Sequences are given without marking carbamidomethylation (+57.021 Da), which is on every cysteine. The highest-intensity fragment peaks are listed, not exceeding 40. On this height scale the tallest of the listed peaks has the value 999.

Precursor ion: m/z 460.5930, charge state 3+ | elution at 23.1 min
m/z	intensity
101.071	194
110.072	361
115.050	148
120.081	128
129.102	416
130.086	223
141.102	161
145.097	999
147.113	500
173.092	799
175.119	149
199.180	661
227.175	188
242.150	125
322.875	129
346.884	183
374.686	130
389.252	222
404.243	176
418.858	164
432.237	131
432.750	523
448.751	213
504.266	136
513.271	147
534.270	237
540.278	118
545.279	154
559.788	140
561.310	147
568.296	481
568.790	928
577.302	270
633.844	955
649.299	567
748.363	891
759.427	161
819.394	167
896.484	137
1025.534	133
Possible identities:
- ILQEHEQIK[+114.0429]K | 99%
Modified residues: a diglycine remnant of ubiquitin on K9
Elemental formula: C60H102N18O19
Monoisotopic mass: 1378.7569 Da
Error: +0.2 ppm
Matched intensity: 48%
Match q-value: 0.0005
Order not shown by the fragments: H5-I8
Identified fragments: y9(2+) (633.84); y8-17(2+) (568.79); a2 (199.18); y1 (147.11); y8-18(2+) (568.30); y1-18 (129.10); imm. H (110.07); y8(2+) (577.30); y1-17 (130.09); y2 (389.25); y6(2+) (448.75); imm. Q (101.07); b2 (227.18); y7(2+) (513.27); y7-18(2+) (504.27); y7 (1025.53); int LQ (242.15)

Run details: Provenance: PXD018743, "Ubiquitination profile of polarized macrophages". Taxonomy: Mus musculus. Conditions of this sample: material: macrophages; treatment: vehicle (PBS); extract: K-ε-GG ubiquitin remnant peptide enrichment. Digestion enzyme: trypsin. The measurements used Q Exactive as the mass spectrometer and HCD for fragmentation.